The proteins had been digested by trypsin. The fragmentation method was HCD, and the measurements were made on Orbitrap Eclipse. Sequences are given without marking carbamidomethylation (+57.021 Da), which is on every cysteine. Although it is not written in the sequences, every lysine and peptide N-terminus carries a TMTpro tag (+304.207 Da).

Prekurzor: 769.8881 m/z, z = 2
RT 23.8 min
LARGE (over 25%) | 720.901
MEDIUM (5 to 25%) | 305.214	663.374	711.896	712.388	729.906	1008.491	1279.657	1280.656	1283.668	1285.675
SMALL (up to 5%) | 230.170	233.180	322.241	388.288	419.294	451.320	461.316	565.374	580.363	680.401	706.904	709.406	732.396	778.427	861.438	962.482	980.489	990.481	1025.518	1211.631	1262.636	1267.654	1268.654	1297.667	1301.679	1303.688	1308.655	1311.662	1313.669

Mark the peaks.
y1 at 451.32, y2 at 580.36, y3 at 709.41, b1 at 461.32, b3 at 663.37, y4-H3PO4 at 778.43, y6-H3PO4 at 980.49, b4-H3PO4 at 732.40, b5-H3PO4 at 861.44, b6-H3PO4 at 990.48, prec-H3PO4++ at 720.90, intact tag at 305.21

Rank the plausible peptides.
RSDS[Phospho]EEK, 0.99

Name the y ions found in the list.
y1, y2 and y3.

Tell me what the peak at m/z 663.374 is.
The identity of the m/z 663.374 peak is b3: the first 3 residues (RSD), charge 1+.